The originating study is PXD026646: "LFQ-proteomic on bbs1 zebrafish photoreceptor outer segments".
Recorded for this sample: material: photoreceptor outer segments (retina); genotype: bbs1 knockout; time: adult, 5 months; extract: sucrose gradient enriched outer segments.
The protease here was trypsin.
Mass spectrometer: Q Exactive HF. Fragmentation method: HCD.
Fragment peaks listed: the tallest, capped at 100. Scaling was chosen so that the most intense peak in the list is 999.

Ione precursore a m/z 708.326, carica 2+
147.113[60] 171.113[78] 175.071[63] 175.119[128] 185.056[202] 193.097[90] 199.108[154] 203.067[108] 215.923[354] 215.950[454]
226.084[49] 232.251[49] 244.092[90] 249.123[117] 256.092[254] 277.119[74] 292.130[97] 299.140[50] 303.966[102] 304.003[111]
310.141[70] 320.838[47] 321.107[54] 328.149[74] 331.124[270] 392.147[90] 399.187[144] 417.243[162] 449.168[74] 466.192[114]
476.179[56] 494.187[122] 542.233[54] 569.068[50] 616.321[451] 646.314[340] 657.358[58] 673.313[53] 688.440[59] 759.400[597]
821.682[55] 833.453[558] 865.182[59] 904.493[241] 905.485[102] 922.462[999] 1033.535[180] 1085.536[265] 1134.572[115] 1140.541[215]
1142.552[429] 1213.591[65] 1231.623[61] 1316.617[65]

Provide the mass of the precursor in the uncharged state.
First m/z − 1.00728, then × 2: 1414.637 Da.

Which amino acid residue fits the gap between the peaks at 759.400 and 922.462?
The gap amounts to 163.062; the matching residue is tyrosine (Y) at residue mass 163.063.

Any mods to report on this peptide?
No, none.

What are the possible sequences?
DSAGYYLNDLER
Confidence: 99%

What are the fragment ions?
175.071 (a2); 175.119 (y1); 185.056 (b2-H2O); 203.067 (b2); 256.092 (b3-H2O); 292.130 (int. AGY); 331.124 (b4); 417.243 (y3); 466.192 (a5); 476.179 (b5-H2O); 494.187 (b5); 646.314 (y5); 759.400 (y6); 922.462 (y7); 1085.536 (y8); 1142.552 (y9); 1213.591 (y10)

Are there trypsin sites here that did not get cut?
Zero missed sites.

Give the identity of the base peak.
mz=922.462; ion=y7; description=the last 7 residues (YLNDLER), charge 1+

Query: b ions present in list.
b2, b4 and b5.

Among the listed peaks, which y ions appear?
y1, y3, y5, y6, y7, y8, y9 and y10.